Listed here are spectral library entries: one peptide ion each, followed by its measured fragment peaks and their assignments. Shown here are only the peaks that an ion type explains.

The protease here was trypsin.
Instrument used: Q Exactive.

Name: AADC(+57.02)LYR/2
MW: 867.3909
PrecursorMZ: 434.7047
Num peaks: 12
115.087 100 a2
133.044 12 C(cam) immonium
136.076 23 Y immonium
143.082 36 b2
175.120 54 y1
276.065 22 int DC(+57.02)
321.156 16 y2-NH3
338.183 35 y2
451.268 39 y3
611.297 87 y4
726.328 80 y5
797.363 21 y6
How sure: secure

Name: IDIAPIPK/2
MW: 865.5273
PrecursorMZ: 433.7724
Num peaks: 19
101.107 2 K immonium
129.103 14 y1-H2O
130.087 4 y1-NH3
147.113 14 y1
157.134 13 int IA-CO
183.150 24 int PI-CO
185.129 5 int IA
201.124 27 a2
211.145 8 int PI
226.156 16 y2-H2O
229.119 25 b2
244.167 100 y2
282.182 11 int IAP
300.156 7 int DIA
397.210 12 int DIAP
454.304 15 y4
525.343 9 y5
638.428 6 y6
753.451 11 y7
How sure: secure

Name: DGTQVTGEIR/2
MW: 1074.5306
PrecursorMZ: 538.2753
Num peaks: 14
101.071 11 Q immonium
158.093 8 y1-NH3
173.055 5 b2
175.119 29 y1
256.093 22 b3-H2O
271.178 8 y2-NH3
288.118 7 int TGE
288.203 42 y2
384.150 12 b4-H2O
474.266 21 y4
575.317 100 y5
674.387 84 y6
785.425 15 y7-NH3
802.438 18 y7
How sure: secure

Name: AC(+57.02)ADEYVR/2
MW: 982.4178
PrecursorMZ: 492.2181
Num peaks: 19
102.056 4 E immonium
133.044 18 C(cam) immonium
136.076 28 Y immonium
158.093 10 y1-NH3
175.119 46 y1
204.081 41 a2
232.076 27 b2
245.077 10 int DE
257.161 15 y2-NH3
274.188 9 y2
316.114 18 int ADE
408.140 5 int DEY
420.223 7 y3-NH3
437.252 29 y3
548.280 7 y4-H2O
566.295 61 y4
664.290 5 y5-NH3
681.321 60 y5
752.359 100 y6
How sure: secure

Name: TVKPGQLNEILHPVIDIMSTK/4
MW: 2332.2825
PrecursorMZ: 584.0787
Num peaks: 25
101.070 20 Q immonium
110.072 89 H immonium
129.103 96 y1-H2O
130.087 9 y1-NH3
147.113 16 y1
169.134 18 int PV-CO
173.129 100 a2
197.129 21 int PV
201.123 16 b2
244.093 16 int NE
248.161 12 y2
251.149 10 int LH
283.140 25 int PGQ
335.193 22 y3
357.177 17 int LNE
411.233 12 b8-NH3²⁺
425.239 27 int PVID
466.235 14 y4
538.324 12 int PVIDI
579.317 11 y5
611.352 14 b6
694.352 11 y6
807.429 13 y7
1003.549 74 y9
1140.601 21 y10
How sure: secure

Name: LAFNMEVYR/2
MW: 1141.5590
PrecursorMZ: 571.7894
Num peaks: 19
120.081 100 F immonium
136.076 10 Y immonium
157.134 36 a2
158.093 5 y1-NH3
175.119 24 y1
185.129 21 b2
261.092 5 int ME
262.119 15 int FN
321.157 13 y2-NH3
338.183 10 y2
375.134 8 int NME
437.252 23 y3
566.294 25 y4
697.335 34 y5
794.351 14 y6-NH3
811.379 48 y6
941.415 6 y7-NH3
958.448 54 y7
1029.486 28 y8
How sure: secure